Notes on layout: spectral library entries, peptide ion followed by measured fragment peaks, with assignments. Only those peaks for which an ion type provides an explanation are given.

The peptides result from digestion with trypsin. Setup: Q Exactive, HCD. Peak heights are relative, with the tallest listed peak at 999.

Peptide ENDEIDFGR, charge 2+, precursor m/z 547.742
120.081  737 = F immonium / 158.093  85 = y_1-NH3 / 175.119  278 = y_1 / 215.113  62 = y_2-NH3 / 226.082  394 = b_2-H2O
227.066  72 = b_2-NH3 / 232.140  220 = y_2 / 244.092  86 = b_2 / 304.164  58 = y_5^2+ / 341.108  396 = b_3-H2O
359.120  62 = b_3 / 379.208  999 = y_3 / 433.208  62 = int IDFG / 470.154  60 = b_4-H2O / 494.234  965 = y_4
607.319  545 = y_5 / 718.348  107 = y_6-H2O / 736.362  283 = y_6 / 851.387  287 = y_7
Est. probability: 0.99

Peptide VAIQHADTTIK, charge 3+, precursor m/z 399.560
110.071  469 = H immonium / 129.102  999 = y_1-H2O / 130.086  329 = y_1-NH3 / 143.118  412 = a_2 / 147.112  439 = y_1
171.113  177 = b_2 / 260.196  116 = y_2 / 393.211  260 = y_7^2+ / 448.230  188 = y_8-H2O^2+ / 448.727  256 = y_8-NH3^2+
462.289  128 = y_4 / 577.312  86 = y_5 / 648.355  260 = y_6 / 785.414  318 = y_7 / 896.442  88 = y_8-NH3
Est. probability: 0.99

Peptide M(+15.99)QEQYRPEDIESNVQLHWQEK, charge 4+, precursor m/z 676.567
110.071  707 = H immonium / 129.102  512 = y_1-H2O / 130.086  392 = y_1-NH3 / 136.076  187 = Y immonium / 147.113  460 = y_1
184.072  179 = int SN-H2O / 200.139  512 = int VQ-CO / 202.083  250 = int SN / 212.102  265 = b_2-CH4SO / 228.135  431 = int VQ
258.145  305 = y_2-H2O / 259.074  238 = b_2-NH3 / 276.101  529 = b_2 / 276.153  245 = y_2 / 341.145  168 = b_3-CH4SO
342.131  209 = int PED / 364.179  339 = y_5^2+ / 386.202  209 = y_3-H2O / 387.188  199 = y_3-NH3 / 404.214  220 = y_3
405.144  256 = b_3 / 420.721  152 = y_6^2+ / 476.239  168 = y_7-NH3^2+ / 534.286  188 = y_8^2+ / 581.246  201 = int HWQE
590.292  988 = y_4 / 597.245  313 = b_9^2+ / 634.822  224 = y_10^2+ / 660.565  215 = precursor-CH4SO^4+ / 660.815  176 = precursor-CH4SO^4+ isotope
699.345  189 = y_11^2+ / 718.308  142 = b_11^2+ / 724.352  159 = y_17^3+ / 727.353  999 = y_5 / 767.044  262 = y_18^3+
767.375  409 = y_18^3+ isotope / 810.055  197 = y_19^3+ / 840.437  773 = y_6 / 926.438  174 = y_15^2+ / 951.470  363 = y_7-NH3
968.490  641 = y_7 / 1067.548  197 = y_8
Est. probability: 0.99

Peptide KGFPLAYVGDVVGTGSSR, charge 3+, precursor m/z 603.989
120.081  123 = F immonium / 129.102  76 = int VG-CO / 136.075  258 = Y immonium / 157.097  41 = int VG / 158.092  36 = y_1-NH3
175.119  90 = y_1 / 245.124  58 = y_2-NH3 / 262.150  26 = y_2 / 272.124  77 = int VGD / 273.634  70 = y_6-H2O^2+
282.179  41 = int PLA / 323.168  58 = y_7-H2O^2+ / 333.191  43 = b_3 / 349.184  45 = y_3 / 406.203  188 = y_4
435.185  44 = int YVGD / 445.242  40 = int PLAY / 507.251  165 = y_5 / 543.326  48 = b_5 / 544.313  40 = int PLAYV
546.261  175 = y_6-H2O / 564.272  999 = y_6 / 614.365  232 = b_6 / 645.330  98 = y_7-H2O / 663.341  468 = y_7
762.403  47 = y_8 / 777.429  322 = b_7 / 876.499  72 = b_8 / 916.440  27 = y_10-H2O / 933.513  29 = b_9
934.456  119 = y_10 / 1048.544  406 = b_10 / 1119.620  29 = a_11 / 1147.604  144 = b_11
Est. probability: 0.99